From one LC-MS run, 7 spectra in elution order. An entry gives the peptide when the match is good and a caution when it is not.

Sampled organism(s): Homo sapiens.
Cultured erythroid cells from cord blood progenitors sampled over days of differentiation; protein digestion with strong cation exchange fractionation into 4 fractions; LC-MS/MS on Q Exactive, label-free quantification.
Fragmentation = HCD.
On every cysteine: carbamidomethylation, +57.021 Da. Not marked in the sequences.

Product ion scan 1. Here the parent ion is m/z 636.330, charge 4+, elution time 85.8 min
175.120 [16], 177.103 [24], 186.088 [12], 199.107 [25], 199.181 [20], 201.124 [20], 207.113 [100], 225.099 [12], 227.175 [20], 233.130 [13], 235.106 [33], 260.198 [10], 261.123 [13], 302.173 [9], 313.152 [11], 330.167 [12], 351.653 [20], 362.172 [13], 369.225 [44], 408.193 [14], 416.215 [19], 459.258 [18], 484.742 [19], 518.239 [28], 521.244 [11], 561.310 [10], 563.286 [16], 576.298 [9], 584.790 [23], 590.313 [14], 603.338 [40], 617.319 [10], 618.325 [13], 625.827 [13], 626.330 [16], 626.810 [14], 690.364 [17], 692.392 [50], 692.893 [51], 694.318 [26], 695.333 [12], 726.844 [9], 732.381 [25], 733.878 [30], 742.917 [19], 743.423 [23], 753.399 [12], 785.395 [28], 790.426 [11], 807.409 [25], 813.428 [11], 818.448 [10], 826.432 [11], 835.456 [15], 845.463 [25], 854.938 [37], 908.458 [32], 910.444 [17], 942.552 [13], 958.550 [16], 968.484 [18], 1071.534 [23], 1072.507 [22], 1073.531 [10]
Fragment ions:
175.120  y1 +R
369.225  y3 +PP
603.338  y5 +PH
302.173  y5^2
732.381  y6 +E
845.463  y7 +I
958.550  y8 +L
692.392  y12^2
742.917  y13^2 +T
835.456  y15^2 +GQ
692.893  y12^2 M+1
743.423  y13^2 M+1
Putative peptide: [+42.0106]-EAQIQNFGQTPSQLLIEPHPPR
Confidence: fairly high
Backbone bonds with an ion: 9 of 21; Protein's organism: Homo sapiens

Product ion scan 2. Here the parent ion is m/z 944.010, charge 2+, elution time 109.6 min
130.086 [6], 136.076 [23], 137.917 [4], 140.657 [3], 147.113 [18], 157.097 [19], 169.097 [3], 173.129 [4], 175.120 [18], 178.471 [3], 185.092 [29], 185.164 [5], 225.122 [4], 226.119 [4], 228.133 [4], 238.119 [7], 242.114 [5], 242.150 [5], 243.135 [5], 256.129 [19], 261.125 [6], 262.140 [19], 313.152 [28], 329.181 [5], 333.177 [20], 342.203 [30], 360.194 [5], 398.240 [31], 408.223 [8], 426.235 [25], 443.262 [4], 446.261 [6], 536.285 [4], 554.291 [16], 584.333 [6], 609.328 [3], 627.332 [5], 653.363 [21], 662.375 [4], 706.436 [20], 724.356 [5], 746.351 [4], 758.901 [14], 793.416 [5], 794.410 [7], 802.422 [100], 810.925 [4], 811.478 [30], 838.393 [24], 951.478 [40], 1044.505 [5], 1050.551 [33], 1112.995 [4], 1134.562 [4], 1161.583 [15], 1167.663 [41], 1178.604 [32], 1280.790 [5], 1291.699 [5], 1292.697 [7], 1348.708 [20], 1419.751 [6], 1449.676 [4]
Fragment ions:
147.113  y1 +K
262.140  y2 +D
333.177  y3 +A
446.261  y4 +L
609.328  y5 +Y
724.356  y6 +D
838.393  y7 +N
951.478  y8 +L
1050.551  y9 +V
1178.604  y10 +Q
1291.699  y11 +L
1348.708  y12 +G
1419.751  y13 +A
758.901  y14^2 +P
802.422  y15^2 +S
130.086  y1-NH3
1161.583  y10-NH3
793.416  y15-H2O^2
157.097  int. SP-CO
169.097  int. PA
185.092  int. SP
226.119  int. PAG
228.133  int. QV
238.119  int. SPA-H2O
242.150  int. LQ
256.129  int. SPA
313.152  int. SPAG
398.240  int. GLQV
136.076  imm. Y
1292.697  y11 M+1
Putative peptide: [+42.0106]-LKSPAGLQVLNDYLADK
Confidence: medium
Next best: LK[+42.0106]SPAGLQVLNDYLADK (very low)
Protein's organism: Homo sapiens

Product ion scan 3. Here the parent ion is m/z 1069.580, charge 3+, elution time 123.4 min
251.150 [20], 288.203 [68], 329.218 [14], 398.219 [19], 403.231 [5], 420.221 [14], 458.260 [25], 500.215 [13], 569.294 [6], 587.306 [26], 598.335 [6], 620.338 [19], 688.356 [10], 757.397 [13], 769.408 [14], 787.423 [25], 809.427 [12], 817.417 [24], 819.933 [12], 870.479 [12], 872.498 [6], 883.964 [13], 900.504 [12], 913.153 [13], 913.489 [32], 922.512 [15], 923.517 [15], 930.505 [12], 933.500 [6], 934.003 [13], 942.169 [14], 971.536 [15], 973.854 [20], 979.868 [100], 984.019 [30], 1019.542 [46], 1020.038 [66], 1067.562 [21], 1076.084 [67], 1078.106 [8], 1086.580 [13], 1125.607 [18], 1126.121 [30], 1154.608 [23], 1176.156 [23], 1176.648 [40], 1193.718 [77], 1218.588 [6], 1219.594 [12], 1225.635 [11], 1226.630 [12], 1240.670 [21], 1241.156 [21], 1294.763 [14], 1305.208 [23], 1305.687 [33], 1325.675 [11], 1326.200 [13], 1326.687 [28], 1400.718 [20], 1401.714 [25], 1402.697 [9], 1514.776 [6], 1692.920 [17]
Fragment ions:
288.203  y2 +LR
403.231  y3 +D
817.417  y7
930.505  y8 +L
1067.562  y9 +H
1154.608  y10 +S
1225.635  y11 +A
1326.687  y12 +T
819.933  y15^2 +ALQ
883.964  y16^2 +Q
933.500  y17^2 +V
984.019  y18^2 +T
1019.542  y19^2 +A
1076.084  y20^2 +L
1125.607  y21^2 +V
1176.156  y22^2 +T
942.169  y26^3
979.868  y27^3 +L
913.489  y8-NH3
569.294  y10-NH3^2
420.221  b7-NH3^2
329.218  int. LSK
458.260  int. LSKE
934.003  y17^2 M+1
1020.038  y19^2 M+1
1176.648  y22^2 M+1
1226.630  y11 M+1
Putative peptide: [+42.0106]-ARLSKEETVLATVQALQTASHLSQQADLR
Confidence: fairly high
Backbone bonds with an ion: 18 of 28; Protein's organism: Homo sapiens

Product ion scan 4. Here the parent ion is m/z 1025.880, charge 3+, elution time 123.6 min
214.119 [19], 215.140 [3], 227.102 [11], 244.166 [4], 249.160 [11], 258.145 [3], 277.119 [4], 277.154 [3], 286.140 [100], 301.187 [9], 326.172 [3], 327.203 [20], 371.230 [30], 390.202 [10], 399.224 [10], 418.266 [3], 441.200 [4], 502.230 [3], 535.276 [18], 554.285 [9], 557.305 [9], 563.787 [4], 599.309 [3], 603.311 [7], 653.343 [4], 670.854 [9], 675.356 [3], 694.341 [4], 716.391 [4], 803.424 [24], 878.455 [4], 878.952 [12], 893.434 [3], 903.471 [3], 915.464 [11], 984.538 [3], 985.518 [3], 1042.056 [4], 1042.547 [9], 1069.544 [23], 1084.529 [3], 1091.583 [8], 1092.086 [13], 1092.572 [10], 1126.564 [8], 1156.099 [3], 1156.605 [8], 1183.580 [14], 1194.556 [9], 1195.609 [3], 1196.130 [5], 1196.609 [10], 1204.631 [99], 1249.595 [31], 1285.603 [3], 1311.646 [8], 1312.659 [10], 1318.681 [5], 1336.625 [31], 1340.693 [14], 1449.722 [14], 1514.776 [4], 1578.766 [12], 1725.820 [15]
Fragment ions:
675.356  y5
903.471  y7 +VE
1340.693  y11
670.854  y11^2
1514.776  y13 +SS
878.455  y15^2 +IQ
984.538  y17^2 +LV
1042.056  y18^2 +D
1091.583  y19^2 +V
1156.099  y20^2 +E
1204.631  y21^2 +P
1318.681  y23^2 +DI
1195.609  y21-H2O^2
1196.130  y21-NH3^2
326.172  b6-NH3^2
286.140  int. GLD
399.224  int. GLDI
441.200  int. PEVD
554.285  int. PEVDL
1092.086  y19^2 M+1
1156.605  y20^2 M+1
Putative peptide: [+42.0106]-ARGLDIPEVDLVIQSSPPKDVESYIHR
Confidence: fairly high
Backbone bonds with an ion: 11 of 26; Protein's organism: Homo sapiens

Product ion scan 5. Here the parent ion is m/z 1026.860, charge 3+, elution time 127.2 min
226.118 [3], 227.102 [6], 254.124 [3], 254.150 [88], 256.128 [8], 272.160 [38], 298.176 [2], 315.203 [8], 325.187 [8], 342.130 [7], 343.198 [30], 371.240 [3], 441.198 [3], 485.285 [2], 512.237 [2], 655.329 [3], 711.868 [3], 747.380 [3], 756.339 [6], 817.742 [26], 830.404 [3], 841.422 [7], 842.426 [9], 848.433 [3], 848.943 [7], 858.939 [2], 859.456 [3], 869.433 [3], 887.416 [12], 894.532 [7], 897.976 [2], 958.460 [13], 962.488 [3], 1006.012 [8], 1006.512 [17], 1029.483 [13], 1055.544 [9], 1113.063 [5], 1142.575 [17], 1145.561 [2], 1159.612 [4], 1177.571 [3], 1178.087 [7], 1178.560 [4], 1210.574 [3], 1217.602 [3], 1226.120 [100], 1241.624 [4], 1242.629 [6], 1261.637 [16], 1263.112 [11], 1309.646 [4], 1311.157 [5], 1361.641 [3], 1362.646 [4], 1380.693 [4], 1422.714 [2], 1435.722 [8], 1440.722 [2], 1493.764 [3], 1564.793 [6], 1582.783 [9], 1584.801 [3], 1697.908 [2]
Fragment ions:
371.240  y3 +PVR
485.285  y4 +N
830.404  y7 +CGQ
887.416  y8 +G
958.460  y9 +A
1029.483  y10 +A
1142.575  y11 +L
1241.624  y12 +V
1435.722  y14 +GH
1582.783  y15 +F
848.433  y16^2 +I
897.976  y17^2 +V
962.488  y18^2 +E
1006.012  y19^2 +S
1055.544  y20^2 +V
1113.063  y21^2 +D
1177.571  y22^2 +E
1226.120  y23^2 +P
1261.637  y24^2 +A
1311.157  y25^2 +V
1217.602  y23-NH3^2
254.150  int. ATV-H2O
272.160  int. ATV
342.130  int. PED
343.198  int. ATVA
441.198  int. PEDV
1006.512  y19^2 M+1
1242.629  y12 M+1
Putative peptide: KRATVAPEDVSEVIFGHVLAAGCGQNPVR selected as M+1
Confidence: fairly high
Backbone bonds with an ion: 20 of 28; Protein's organism: Homo sapiens

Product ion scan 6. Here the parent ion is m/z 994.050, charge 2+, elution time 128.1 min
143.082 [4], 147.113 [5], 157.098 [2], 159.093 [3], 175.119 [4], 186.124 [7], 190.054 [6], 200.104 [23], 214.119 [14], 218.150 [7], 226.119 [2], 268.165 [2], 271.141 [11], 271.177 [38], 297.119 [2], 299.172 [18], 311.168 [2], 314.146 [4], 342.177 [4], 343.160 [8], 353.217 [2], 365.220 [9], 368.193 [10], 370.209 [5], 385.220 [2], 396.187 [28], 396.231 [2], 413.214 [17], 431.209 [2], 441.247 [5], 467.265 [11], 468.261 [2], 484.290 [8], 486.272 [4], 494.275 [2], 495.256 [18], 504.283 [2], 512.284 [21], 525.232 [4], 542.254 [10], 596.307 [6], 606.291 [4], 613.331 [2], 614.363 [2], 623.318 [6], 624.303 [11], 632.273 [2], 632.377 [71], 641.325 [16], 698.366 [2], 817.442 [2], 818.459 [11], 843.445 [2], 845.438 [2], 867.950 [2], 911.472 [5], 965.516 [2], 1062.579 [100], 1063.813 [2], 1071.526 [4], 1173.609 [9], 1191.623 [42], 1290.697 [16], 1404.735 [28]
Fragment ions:
147.113  y1 +K
218.150  y2 +A
365.220  y3 +F
632.377  y6 +PGL
818.459  y7 +W
1062.579  y9 +PF
1191.623  y10 +E
1290.697  y11 +V
1404.735  y12 +N
157.098  b1 +[+43.0058]-I
484.290  b5
1173.609  y10-H2O
843.445  y16-NH3^2
268.165  b2-NH3
467.265  b5-NH3
143.082  int. AA
186.124  int. VN-CO
200.104  int. AAG
214.119  int. VN
271.141  int. GVN
271.177  int. KAA
299.172  int. AAGV
342.177  int. AGVN
343.160  int. NVE
370.209  int. GVNV
431.209  int. PFW
486.272  int. PGLFA
698.366  int. PFWPGL
159.093  imm. W
Putative peptide: [+43.0058]-IKAAGVNVEPFWPGLFAK
Confidence: high
Backbone bonds with an ion: 11 of 17; Protein's organism: Homo sapiens

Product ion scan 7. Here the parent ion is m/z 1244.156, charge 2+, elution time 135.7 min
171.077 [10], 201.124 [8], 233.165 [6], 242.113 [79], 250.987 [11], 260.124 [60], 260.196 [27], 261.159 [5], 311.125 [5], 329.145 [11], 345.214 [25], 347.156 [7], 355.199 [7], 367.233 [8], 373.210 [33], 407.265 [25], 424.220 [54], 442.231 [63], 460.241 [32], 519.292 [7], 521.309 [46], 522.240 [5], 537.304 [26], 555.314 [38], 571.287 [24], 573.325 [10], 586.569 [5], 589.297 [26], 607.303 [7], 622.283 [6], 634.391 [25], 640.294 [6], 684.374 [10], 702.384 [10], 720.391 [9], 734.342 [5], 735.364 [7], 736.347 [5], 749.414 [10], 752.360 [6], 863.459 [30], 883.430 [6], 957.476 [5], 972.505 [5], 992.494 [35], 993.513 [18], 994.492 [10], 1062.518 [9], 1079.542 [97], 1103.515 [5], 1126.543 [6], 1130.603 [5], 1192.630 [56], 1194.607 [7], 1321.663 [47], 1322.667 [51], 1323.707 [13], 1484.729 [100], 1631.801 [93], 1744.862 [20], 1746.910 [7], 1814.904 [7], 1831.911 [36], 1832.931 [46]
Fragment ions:
260.196  y2 +IK
407.265  y3 +F
521.309  y4 +N
634.391  y5 +L
749.414  y6 +D
863.459  y7 +N
992.494  y8 +E
1079.542  y9 +S
1192.630  y10 +L
1321.663  y11 +E
1484.729  y12 +Y
1631.801  y13 +F
1744.862  y14 +L
1831.911  y15 +S
1062.518  y9-NH3
734.342  y12-NH3^2
1814.904  y15-NH3
201.124  int. IS
233.165  int. LF-CO
242.113  int. STA-H2O
260.124  int. STA
261.159  int. LF
373.210  int. STAI
424.220  int. LFY
1322.667  y11 M+1
Putative peptide: [+42.0106]-IKSTAISLFYELSENDLNFIK
Confidence: medium
Next best: IK[+42.0106]STAISLFYELSENDLNFIK (very low)
Protein's organism: Homo sapiens